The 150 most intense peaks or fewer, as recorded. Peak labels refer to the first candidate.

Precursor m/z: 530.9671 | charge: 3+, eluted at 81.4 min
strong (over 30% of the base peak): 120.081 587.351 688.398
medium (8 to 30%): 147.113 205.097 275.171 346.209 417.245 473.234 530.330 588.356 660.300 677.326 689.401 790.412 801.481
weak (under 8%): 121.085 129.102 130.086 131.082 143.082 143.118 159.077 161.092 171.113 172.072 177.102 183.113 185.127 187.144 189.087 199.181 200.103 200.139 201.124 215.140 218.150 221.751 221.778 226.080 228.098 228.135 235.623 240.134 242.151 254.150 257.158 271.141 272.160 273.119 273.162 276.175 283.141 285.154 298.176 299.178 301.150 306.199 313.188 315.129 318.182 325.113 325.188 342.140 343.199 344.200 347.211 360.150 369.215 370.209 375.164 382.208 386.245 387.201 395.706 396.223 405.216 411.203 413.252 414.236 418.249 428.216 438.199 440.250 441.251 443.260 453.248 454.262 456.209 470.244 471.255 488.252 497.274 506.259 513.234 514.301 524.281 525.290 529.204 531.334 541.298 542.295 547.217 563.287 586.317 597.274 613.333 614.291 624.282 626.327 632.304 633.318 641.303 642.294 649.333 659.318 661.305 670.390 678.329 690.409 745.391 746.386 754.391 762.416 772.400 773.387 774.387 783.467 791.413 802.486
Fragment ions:
688.398: y8
587.351: y7
120.081: immonium F
689.401: y8 isotope
417.245: y5
346.209: y4
275.171: y3
801.481: y9
790.412: b8
660.300: b7-NH3
677.326: b7
147.113: y1
205.097: b2
588.356: y7 isotope
129.102: y1-H2O
272.160: internal ITG
360.150: internal STGN
773.387: b8-NH3
802.486: y9 isotope
273.119: internal TGN
659.318: b7-H2O
690.409: y8 2nd isotope
143.118: internal GI-CO
387.201: b4-H2O
218.150: y2
159.077: internal TG
670.390: y8-H2O
172.072: internal GN
343.199: internal TGLA
242.151: internal GLA
177.102: a2
678.329: b7 isotope
130.086: y1-NH3
791.413: b8 isotope
783.467: y9-H2O
418.249: y5 isotope
347.211: y4 isotope
171.113: internal GI
318.182: b3
772.400: b8-H2O
273.162: internal ITG isotope
649.333: a7
200.103: internal AAG
189.087: internal ST
313.188: internal GLAA
405.216: b4
488.252: b5-H2O
661.305: b7-NH3 isotope
200.139: y2-H2O
344.200: internal TGLA isotope
762.416: a8
276.175: y3 isotope
121.085: immonium F isotope
201.124: y2-NH3
285.154: internal GNL
215.140: internal IT
254.150: internal ITG-H2O
271.141: internal AAGA
187.144: internal IT-CO
774.387: b8-NH3 isotope
563.287: b6
143.082: internal AA
131.082: internal TG-CO
228.135: internal NL
506.259: b5
525.290: p-NH3³⁺
161.092: internal ST-CO
257.158: y6-NH3²⁺
185.127: internal LA
Rank 1: FGISTGNLITGLAAGAK - very strong
Molecular formula: C71H119N19O22; Share of listed intensity explained: 79%; Cleavages seen: 14 of 16; From protein: Carbamoyl-phosphate synthase [ammonia], mitochondrial (CPS1, P31327); Position in protein: 291-307; Taxon: Homo sapiens

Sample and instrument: This one is from Homo sapiens. Conditions of this sample: material: liver tissue; method: LC-MS/MS, Q Exactive HF. Method used for fragmentation: HCD.